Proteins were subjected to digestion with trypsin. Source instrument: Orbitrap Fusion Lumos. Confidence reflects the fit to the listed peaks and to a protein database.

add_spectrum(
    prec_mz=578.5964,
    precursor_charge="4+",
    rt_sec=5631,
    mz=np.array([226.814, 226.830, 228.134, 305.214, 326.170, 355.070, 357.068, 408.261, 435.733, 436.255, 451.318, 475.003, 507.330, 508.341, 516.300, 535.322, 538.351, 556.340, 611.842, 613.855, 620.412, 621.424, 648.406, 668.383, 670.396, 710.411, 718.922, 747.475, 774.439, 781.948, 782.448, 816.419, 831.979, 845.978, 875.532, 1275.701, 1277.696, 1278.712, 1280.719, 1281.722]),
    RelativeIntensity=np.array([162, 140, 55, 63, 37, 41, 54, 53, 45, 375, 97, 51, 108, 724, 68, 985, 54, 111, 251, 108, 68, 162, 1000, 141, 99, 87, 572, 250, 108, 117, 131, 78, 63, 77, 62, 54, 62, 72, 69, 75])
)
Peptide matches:
#1 (+304.21)-MVIVQPLDLLNQIGK(+304.21) with a sodium ion in place of a proton (+21.982 Da) (unlocalised) (confidence 90%)
From protein: Small ribosomal subunit protein uS9 (rpsI, Q6MQH4); Organism: Bdellovibrio bacteriovorus; Measured neutral mass: 2310.356 Da
What each peak is: b3 at 648.406, b2 at 535.322, y2 at 508.341, y10++ at 718.922, b1 at 436.255, b4 at 747.475, y3 at 621.424, a2 at 507.330, y11-NH3++ at 774.439, y8++ at 613.855, y9++ at 670.396, y1 at 451.318, y10-NH3++ at 710.411, a3 at 620.412, tag ion at 305.214, b5 at 875.532, int. VQ at 228.134, a1 at 408.261